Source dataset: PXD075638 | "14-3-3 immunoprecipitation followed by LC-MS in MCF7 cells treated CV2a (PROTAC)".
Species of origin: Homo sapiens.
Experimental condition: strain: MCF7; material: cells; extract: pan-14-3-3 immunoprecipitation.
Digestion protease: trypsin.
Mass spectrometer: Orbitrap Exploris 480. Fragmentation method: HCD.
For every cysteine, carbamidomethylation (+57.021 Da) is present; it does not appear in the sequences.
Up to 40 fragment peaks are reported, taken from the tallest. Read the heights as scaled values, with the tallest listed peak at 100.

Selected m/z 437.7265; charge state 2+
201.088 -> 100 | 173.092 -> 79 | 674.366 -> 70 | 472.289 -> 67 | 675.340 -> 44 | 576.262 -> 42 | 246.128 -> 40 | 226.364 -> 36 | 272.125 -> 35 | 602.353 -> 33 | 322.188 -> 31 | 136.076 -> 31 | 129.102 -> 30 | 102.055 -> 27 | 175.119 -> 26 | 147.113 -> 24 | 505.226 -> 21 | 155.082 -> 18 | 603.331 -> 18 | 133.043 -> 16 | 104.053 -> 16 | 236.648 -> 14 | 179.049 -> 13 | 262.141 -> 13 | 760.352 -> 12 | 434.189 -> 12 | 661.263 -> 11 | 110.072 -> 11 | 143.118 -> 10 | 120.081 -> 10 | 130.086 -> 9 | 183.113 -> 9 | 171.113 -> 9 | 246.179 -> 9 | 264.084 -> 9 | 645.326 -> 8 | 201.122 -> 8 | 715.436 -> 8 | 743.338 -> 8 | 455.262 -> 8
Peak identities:
175.12  y1 +R
472.29  y4 +PSL
236.65  y4^2+
603.33  y5 +M
674.37  y6 +A
201.09  b2 +AE
272.13  b3 +A
455.26  y4-NH3
173.09  a2
183.11  internal SL-H2O
201.12  internal SL
102.06  E immonium
104.05  M immonium
Sequence: AEAMPSLR
Confidence: 0.99
Next best: none in contention
Mods: none; Monoisotopic mass: 873.4378 Da; Precursor error: +0.7 ppm; Matched intensity: 48%; Cleavages seen: 4 of 7; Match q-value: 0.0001; Protein: Macrophage immunometabolism regulator (MACIR, Q96GV9); Protein positions: 85-92; Organism: Homo sapiens; Order not fixed by the main ion series: A1-E2, P5-L7